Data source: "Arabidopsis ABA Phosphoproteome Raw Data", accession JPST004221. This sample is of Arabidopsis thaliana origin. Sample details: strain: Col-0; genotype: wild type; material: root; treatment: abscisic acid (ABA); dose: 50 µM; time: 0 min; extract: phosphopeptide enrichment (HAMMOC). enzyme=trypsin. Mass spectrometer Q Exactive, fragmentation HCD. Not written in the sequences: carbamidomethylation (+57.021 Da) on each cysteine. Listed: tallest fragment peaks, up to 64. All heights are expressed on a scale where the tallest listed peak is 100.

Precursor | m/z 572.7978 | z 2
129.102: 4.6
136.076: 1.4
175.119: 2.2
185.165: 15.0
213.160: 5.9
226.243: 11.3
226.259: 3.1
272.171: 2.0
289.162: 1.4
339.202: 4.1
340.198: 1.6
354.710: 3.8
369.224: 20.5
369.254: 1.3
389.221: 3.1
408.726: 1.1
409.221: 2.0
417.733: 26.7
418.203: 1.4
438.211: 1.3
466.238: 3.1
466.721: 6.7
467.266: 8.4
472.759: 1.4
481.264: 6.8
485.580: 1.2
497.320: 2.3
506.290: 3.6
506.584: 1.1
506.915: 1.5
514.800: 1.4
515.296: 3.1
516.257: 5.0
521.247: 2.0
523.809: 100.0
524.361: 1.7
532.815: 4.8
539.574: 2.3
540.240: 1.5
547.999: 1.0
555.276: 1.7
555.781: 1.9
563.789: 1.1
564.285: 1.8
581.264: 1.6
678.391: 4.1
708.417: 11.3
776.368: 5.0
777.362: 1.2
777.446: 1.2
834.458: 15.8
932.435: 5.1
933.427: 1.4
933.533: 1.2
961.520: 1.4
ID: LVGS(ph)PNKPPR
Certainty: secure
Chemical formula: C47H82N15O16P | Calculated mass: 1143.5802 Da | Error: +0.8 ppm | Intensity explained: 77% | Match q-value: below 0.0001 | Order taken from the database: P5-N6
Matched peaks:
129.102: 4.6 n/a
136.076: 1.4 n/a
175.119: 2.2 y(1)
185.165: 15.0 a(2)
213.160: 5.9 b(2)
226.243: 11.3 n/a
226.259: 3.1 n/a
272.171: 2.0 y(2)
289.162: 1.4 n/a
339.202: 4.1 b(4)-H3PO4
340.198: 1.6 internal PNK
354.710: 3.8 y(6)^2
369.224: 20.5 y(3)
369.254: 1.3 n/a
389.221: 3.1 y(7)-H3PO4^2
408.726: 1.1 n/a
409.221: 2.0 n/a
417.733: 26.7 y(8)-H3PO4^2
418.203: 1.4 n/a
438.211: 1.3 y(7)^2
466.238: 3.1 n/a
466.721: 6.7 y(8)^2
467.266: 8.4 y(9)-H3PO4^2
472.759: 1.4 n/a
481.264: 6.8 n/a
485.580: 1.2 n/a
497.320: 2.3 y(4)
506.290: 3.6 n/a
506.584: 1.1 n/a
506.915: 1.5 n/a
514.800: 1.4 n/a
515.296: 3.1 n/a
516.257: 5.0 y(9)^2
521.247: 2.0 n/a
523.809: 100.0 p-H3PO4^2
524.361: 1.7 n/a
532.815: 4.8 n/a
539.574: 2.3 n/a
540.240: 1.5 n/a
547.999: 1.0 n/a
555.276: 1.7 n/a
555.781: 1.9 n/a
563.789: 1.1 p-H2O^2
564.285: 1.8 p-NH3^2
581.264: 1.6 n/a
678.391: 4.1 b(7)-H3PO4
708.417: 11.3 y(6)
776.368: 5.0 b(7)
777.362: 1.2 n/a
777.446: 1.2 n/a
834.458: 15.8 y(8)-H3PO4
932.435: 5.1 y(8)
933.427: 1.4 n/a
933.533: 1.2 y(9)-H3PO4
961.520: 1.4 n/a